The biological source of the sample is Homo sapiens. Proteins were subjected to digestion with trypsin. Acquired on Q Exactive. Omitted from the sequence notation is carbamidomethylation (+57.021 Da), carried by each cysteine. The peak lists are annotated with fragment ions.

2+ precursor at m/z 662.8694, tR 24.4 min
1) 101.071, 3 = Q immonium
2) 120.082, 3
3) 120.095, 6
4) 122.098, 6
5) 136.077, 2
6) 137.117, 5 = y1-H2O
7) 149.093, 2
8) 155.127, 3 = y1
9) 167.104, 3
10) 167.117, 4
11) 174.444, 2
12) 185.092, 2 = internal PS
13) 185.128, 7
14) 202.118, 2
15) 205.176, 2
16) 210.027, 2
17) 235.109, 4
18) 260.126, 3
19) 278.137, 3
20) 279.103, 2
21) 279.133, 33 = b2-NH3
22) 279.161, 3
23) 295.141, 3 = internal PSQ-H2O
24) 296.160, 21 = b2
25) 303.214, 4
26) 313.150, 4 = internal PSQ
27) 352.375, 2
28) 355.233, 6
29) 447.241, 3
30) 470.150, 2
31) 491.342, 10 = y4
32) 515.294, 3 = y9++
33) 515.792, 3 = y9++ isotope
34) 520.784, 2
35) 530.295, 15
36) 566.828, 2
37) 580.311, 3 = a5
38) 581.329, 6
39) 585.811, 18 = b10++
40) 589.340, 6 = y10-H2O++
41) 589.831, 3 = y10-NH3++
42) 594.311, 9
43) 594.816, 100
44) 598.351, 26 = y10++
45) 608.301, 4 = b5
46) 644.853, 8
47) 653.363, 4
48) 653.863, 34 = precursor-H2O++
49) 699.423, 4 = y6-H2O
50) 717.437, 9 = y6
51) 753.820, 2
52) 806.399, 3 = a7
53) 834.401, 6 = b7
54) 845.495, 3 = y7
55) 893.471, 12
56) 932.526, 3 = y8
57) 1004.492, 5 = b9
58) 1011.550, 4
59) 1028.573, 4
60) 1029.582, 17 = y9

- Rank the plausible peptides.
  1. ER[Label:13C(6)15N(4)]PSQPEGLR[Label:13C(6)15N(4)]K[Label:13C(6)15N(2)] - 0.99

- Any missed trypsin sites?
  No, none.

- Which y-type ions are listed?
  y1, y4, y6, y7, y8, y9 and y10.

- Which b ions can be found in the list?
  b2, b5, b7, b9 and b10.